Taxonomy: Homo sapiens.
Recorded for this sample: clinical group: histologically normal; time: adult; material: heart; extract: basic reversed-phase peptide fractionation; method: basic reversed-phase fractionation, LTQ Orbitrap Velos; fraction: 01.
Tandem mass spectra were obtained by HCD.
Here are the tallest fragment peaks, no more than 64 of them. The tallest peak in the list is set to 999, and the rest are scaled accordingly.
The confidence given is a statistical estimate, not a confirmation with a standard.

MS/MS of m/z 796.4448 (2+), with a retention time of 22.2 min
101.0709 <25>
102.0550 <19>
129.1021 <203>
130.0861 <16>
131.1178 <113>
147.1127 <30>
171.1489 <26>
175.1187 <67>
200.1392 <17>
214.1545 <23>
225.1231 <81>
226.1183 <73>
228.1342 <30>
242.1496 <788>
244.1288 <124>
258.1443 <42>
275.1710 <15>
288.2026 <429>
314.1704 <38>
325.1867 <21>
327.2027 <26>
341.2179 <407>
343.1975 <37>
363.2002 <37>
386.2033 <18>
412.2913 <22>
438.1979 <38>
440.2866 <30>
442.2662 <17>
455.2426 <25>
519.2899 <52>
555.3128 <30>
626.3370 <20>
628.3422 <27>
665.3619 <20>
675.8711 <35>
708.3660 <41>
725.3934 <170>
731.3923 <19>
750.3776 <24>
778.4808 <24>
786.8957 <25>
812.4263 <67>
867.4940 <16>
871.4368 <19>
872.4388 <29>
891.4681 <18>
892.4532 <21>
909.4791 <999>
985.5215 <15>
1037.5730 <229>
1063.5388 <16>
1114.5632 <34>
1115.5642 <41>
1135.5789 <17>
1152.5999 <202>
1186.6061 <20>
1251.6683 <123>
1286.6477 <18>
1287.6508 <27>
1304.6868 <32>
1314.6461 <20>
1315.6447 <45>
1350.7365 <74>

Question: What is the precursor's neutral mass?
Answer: Multiplying (m/z − 1.00728) by 2 gives a neutral mass of 1590.875 Da.

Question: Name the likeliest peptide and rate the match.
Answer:
1. LQVVDKPSPPQDLR, secure, 99%

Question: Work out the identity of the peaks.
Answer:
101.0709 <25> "immonium Q"
102.0550 <19> "?"
129.1021 <203> "?"
130.0861 <16> "?"
131.1178 <113> "?"
147.1127 <30> "?"
171.1489 <26> "?"
175.1187 <67> "y1"
200.1392 <17> "QV-CO internal"
214.1545 <23> "a2"
225.1231 <81> "b2-NH3"
226.1183 <73> "PQ internal"
228.1342 <30> "QV internal"
242.1496 <788> "b2"
244.1288 <124> "DK internal"
258.1443 <42> "?"
275.1710 <15> "?"
288.2026 <429> "y2"
314.1704 <38> "VVD internal"
325.1867 <21> "?"
327.2027 <26> "QVV internal"
341.2179 <407> "b3"
343.1975 <37> "VDK internal"
363.2002 <37> "?"
386.2033 <18> "y3-NH3"
412.2913 <22> "a4"
438.1979 <38> "PPQD internal"
440.2866 <30> "b4"
442.2662 <17> "VVDK internal"
455.2426 <25> "y8(2+)"
519.2899 <52> "y9(2+)"
555.3128 <30> "b5"
626.3370 <20> "y11(2+)"
628.3422 <27> "y5"
665.3619 <20> "?"
675.8711 <35> "y12(2+)"
708.3660 <41> "y6-NH3"
725.3934 <170> "y6"
731.3923 <19> "y13-NH3(2+)"
750.3776 <24> "?"
778.4808 <24> "?"
786.8957 <25> "?"
812.4263 <67> "y7"
867.4940 <16> "b8"
871.4368 <19> "?"
872.4388 <29> "?"
891.4681 <18> "y8-H2O"
892.4532 <21> "y8-NH3"
909.4791 <999> "y8"
985.5215 <15> "?"
1037.5730 <229> "y9"
1063.5388 <16> "?"
1114.5632 <34> "?"
1115.5642 <41> "?"
1135.5789 <17> "y10-NH3"
1152.5999 <202> "y10"
1186.6061 <20> "?"
1251.6683 <123> "y11"
1286.6477 <18> "?"
1287.6508 <27> "b12-NH3"
1304.6868 <32> "b12"
1314.6461 <20> "?"
1315.6447 <45> "?"
1350.7365 <74> "y12"

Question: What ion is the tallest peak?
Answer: The ion y8 gives the peak at m/z 909.4791; it corresponds to the last 8 residues (PSPPQDLR), charge 1+.

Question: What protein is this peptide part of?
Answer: Myosin-binding protein C, cardiac-type (MYBPC3, Q14896), residues 1060 to 1073.

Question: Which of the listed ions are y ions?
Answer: y1, y2, y5, y6, y7, y8, y9, y10, y11 and y12.

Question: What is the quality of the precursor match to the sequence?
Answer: The deviation from the calculated m/z of 796.4438 is +1.3 ppm.